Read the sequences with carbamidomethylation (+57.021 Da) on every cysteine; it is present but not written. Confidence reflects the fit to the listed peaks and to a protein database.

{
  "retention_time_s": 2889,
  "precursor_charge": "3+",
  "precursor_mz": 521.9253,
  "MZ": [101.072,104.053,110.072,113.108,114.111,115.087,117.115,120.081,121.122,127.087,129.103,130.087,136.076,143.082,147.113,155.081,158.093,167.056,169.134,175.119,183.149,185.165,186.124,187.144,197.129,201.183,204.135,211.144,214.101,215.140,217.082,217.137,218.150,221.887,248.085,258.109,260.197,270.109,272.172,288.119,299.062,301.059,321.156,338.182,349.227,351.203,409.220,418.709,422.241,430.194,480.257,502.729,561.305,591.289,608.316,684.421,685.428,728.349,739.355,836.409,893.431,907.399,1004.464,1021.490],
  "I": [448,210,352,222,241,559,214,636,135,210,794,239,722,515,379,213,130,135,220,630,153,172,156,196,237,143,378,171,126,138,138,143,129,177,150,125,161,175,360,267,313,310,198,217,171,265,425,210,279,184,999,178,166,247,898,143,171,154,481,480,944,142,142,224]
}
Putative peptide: AAADTLQGPMQAAYR
Confidence in the match: 99%
Next best: n/a
Calculated mass: 1562.7511 Da; Precursor mass error: +1.9 ppm; Explained intensity: 57%; Cleavages seen: 11 of 14; From protein: Enhancer of mRNA-decapping protein 4 (EDC4, Q6P2E9); Location: 1101-1115; Organism: Homo sapiens; Order not fixed by the main ion series: A3-T5
Annotation:
* 101.072 = imm(Q)
* 104.053 = imm(M)
* 115.087 = a2
* 127.087 = GP-CO internal
* 136.076 = imm(Y)
* 143.082 = b2
* 155.081 = GP internal
* 158.093 = y1-NH3
* 175.119 = y1
* 186.124 = a3
* 187.144 = TL-CO internal
* 197.129 = TL-H2O internal
* 215.140 = TL internal
* 217.082 = DT internal
* 258.109 = AAD internal
* 270.109 = ADT-H2O internal
* 288.119 = ADT internal
* 321.156 = y2-NH3
* 338.182 = y2
* 409.220 = y3
* 418.709 = y7++
* 430.194 = b5
* 480.257 = y4
* 591.289 = y5-NH3
* 608.316 = y5
* 739.355 = y6
* 836.409 = y7
* 893.431 = y8
* 1004.464 = y9-NH3
* 1021.490 = y9

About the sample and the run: Derived from Homo sapiens. The sample: material: kidney tissue; method: LC-MS/MS, Q Exactive HF. Proteins were digested with trypsin. Fragmentation = HCD.